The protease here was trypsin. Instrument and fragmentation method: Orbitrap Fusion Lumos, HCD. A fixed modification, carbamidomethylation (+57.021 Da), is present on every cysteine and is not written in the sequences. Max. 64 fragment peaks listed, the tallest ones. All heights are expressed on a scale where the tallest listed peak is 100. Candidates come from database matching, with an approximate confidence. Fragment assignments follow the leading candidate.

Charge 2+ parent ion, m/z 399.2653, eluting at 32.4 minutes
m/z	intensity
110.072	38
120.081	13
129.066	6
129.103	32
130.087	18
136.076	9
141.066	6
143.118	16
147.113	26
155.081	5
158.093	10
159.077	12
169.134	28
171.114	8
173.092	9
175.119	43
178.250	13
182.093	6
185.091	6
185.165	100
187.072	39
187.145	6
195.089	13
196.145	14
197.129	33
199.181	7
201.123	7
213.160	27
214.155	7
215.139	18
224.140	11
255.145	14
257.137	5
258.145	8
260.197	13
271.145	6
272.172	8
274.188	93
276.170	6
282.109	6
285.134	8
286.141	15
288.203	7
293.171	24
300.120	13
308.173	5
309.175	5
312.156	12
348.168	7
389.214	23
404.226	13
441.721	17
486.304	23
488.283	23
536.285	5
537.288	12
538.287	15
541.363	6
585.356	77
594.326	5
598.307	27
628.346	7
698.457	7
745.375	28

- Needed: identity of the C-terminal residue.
  Arginine, written R.

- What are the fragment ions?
  175.119 → y1 +R
272.172 → y2 +P
486.304 → y4 +LT
698.457 → y6 +IV
213.160 → b2 +VI
158.093 → y1-NH3
255.145 → y2-NH3
185.165 → a2

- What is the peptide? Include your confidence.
  VIVLTPR
Reliability: confident

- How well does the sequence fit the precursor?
  Calc. m/z 399.2658, error -1.3 ppm.

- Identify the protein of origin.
  RsgI N-terminal anti-sigma domain-containing protein (Moth_1697, Q2RHU0), residues 17 to 23 (not unique: other genes encoding it, 1).